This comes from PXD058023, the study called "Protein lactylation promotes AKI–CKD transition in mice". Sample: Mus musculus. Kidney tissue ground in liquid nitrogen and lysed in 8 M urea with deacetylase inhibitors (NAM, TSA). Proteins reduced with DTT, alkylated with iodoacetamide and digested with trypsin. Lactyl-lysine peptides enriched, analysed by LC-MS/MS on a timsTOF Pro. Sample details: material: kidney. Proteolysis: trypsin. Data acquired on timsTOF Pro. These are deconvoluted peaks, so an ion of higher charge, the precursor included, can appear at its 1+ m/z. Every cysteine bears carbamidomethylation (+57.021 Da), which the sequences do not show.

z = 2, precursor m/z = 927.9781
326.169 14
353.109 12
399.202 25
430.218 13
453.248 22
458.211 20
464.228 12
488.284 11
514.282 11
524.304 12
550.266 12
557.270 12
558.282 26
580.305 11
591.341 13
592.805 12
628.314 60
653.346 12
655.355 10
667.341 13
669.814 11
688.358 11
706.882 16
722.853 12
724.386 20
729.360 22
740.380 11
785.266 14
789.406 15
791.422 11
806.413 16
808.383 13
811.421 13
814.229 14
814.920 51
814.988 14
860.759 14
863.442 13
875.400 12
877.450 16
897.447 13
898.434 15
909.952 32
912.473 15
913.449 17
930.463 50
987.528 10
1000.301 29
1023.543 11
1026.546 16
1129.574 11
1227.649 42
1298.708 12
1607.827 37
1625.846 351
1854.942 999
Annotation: 1854.942 = p, 1625.846 = y14, 628.314 = b6, 1227.649 = y10, 1607.827 = y14-H2O, 729.360 = b7, 458.211 = b4, 724.386 = y5, 913.449 = b9-H2O, 877.450 = y15^2, 1298.708 = y11, 557.270 = b5, 524.304 = y3, 653.346 = y4
Peptide: TQPMVATTTTVAEK[+86.0368]YK 80% or TQPMVATTTTVAEKYK[+86.0368] 10%
Source protein: Methyl-CpG-binding protein 2 (Mecp2, Q9Z2D6)